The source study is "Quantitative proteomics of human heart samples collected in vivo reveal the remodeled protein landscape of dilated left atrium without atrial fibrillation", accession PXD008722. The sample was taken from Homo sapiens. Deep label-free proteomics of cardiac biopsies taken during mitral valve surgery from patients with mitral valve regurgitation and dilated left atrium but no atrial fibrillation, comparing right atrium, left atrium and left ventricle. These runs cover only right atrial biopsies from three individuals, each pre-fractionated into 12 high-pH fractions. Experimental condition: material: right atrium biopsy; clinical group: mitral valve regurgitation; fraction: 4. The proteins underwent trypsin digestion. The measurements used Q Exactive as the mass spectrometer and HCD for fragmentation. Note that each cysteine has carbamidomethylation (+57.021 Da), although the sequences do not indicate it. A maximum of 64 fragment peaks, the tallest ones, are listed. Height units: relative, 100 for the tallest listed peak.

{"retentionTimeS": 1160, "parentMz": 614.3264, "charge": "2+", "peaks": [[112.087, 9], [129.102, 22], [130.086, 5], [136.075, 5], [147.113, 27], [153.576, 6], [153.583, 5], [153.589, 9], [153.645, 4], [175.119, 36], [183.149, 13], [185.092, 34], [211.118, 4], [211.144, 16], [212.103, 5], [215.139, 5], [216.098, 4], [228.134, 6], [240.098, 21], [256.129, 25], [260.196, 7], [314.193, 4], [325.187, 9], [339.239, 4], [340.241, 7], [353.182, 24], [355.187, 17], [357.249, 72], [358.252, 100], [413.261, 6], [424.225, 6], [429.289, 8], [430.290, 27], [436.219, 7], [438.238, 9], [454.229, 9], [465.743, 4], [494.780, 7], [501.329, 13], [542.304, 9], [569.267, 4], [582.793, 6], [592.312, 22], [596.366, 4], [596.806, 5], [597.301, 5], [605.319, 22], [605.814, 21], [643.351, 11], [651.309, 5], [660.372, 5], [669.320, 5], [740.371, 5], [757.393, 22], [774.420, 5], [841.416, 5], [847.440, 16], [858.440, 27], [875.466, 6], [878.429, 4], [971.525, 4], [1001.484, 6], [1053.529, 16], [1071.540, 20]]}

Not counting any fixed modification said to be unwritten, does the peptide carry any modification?
Yes, the peptide carries cyclisation to pyroglutamate on the N-terminus.

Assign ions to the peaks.
175.119	y1 +R
430.290	y3 +VR
660.372	y5 +TE
774.420	y6 +N
875.466	y7 +T
438.238	y7²⁺
494.780	y8²⁺ +L
240.098	b2 +(pyro)-QQ
353.182	b3 +L
454.229	b4 +T
669.320	b6 +NT
1053.529	b9 +EVR
314.193	y2-NH3
413.261	y3-NH3
542.304	y4-NH3
643.351	y5-NH3
757.393	y6-NH3
858.440	y7-NH3
971.525	y8-NH3
436.219	b4-H2O
651.309	b6-H2O
212.103	a2
325.187	a3
605.319	parent-H2O²⁺
605.814	parent-NH3²⁺
112.087	immonium R-NH3

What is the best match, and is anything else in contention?
(pyro)-QQLTNTEVRR (prob. 99%)